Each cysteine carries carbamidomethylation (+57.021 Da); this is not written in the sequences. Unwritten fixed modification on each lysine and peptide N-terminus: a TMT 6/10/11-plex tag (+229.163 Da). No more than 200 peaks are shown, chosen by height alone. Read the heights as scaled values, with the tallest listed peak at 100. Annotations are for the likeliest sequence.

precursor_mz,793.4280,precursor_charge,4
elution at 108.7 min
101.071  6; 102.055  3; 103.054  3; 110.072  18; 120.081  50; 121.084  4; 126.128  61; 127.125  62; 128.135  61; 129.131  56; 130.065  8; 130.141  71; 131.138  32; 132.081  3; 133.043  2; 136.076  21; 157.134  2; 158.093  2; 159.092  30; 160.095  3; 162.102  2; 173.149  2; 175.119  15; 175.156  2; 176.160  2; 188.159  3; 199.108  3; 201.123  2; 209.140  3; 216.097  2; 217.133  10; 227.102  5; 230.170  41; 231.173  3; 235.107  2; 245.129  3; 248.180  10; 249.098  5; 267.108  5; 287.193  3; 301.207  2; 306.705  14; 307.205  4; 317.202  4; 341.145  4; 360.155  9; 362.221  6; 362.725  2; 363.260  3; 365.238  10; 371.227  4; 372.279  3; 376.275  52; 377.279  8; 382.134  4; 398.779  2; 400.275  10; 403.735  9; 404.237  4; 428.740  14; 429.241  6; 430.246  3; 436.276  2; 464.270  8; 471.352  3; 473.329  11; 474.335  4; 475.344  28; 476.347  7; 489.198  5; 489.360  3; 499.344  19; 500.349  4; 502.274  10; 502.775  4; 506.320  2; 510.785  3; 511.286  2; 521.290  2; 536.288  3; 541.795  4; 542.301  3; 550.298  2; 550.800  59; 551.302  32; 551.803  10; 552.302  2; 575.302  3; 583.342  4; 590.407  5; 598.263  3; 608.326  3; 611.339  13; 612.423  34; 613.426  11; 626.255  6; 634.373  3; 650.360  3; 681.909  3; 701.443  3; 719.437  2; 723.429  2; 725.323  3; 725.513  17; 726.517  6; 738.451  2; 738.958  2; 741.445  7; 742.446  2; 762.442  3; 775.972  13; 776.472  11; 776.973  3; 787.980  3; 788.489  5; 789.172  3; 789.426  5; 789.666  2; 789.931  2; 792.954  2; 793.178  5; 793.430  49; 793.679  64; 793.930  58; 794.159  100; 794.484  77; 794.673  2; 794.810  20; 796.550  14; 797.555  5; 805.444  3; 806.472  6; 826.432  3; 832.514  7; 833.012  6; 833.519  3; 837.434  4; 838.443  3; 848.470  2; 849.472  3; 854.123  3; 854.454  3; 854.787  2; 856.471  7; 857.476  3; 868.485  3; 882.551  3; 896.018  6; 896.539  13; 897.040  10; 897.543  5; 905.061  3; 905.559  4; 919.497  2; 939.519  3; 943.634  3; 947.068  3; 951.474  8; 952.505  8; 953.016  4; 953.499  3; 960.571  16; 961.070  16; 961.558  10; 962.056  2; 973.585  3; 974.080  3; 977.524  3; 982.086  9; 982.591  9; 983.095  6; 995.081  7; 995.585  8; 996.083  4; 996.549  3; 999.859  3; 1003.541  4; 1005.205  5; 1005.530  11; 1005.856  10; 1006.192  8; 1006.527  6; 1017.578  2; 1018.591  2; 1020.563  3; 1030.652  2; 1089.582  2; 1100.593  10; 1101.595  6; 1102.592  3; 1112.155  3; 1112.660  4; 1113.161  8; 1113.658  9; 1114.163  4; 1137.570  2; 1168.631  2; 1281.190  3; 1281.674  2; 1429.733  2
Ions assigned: 175.119 [y1 +R]; 650.360 [y5]; 403.735 [y6^2 +R]; 1020.563 [y8 +VD]; 510.785 [y8^2]; 575.302 [y9^2 +E]; 1017.578 [y14^2]; 854.123 [y18^3]; 317.202 [b1 +S]; 464.270 [b2 +F]; 611.339 [b3 +F]; 837.434 [b5 +PE]; 951.474 [b6 +N]; 158.093 [y1-NH3]; 1003.541 [y8-NH3]; 502.274 [y8-NH3^2]; 952.505 [y13-NH3^2]; 436.276 [a2]; 583.342 [a3]; 789.172 [precursor-NH3^4]; 793.430 [precursor^4]; 341.145 [int. PEN]; 101.071 [Q immonium]; 102.055 [E immonium]; 120.081 [F immonium]; 159.092 [W immonium]; 230.170 [intact tag]; 126.128 [tag reporter]; 127.125 [tag reporter]; 128.135 [tag reporter]; 129.131 [tag reporter]; 130.141 [tag reporter]; 131.138 [tag reporter]; 121.084 [F immonium 13C]; 160.095 [W immonium 13C]; 231.173 [intact tag 13C]; 404.237 [y6^2 13C]; 502.775 [y8-NH3^2 13C]; 511.286 [y8^2 13C]; 789.426 [precursor-NH3^4 13C]; 793.679 [precursor^4 13C]; 793.930 [precursor^4 13C2]; 838.443 [b5 13C]; 854.454 [y18^3 13C]; 854.787 [y18^3 13C2]
Rank 1: SFFPENWLWKVEEVDRFSQLR
Chance of being right: 99%
Mods: only the fixed ones
Formula: C144[13C]8H222N34[15N]2O38
Bond coverage: 11 of 20

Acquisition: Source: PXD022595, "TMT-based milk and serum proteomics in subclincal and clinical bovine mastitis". The analysed material came from Bos taurus. Sample conditions: material: serum. Proteolysis was carried out with trypsin. Tandem mass spectra were obtained on Q Exactive.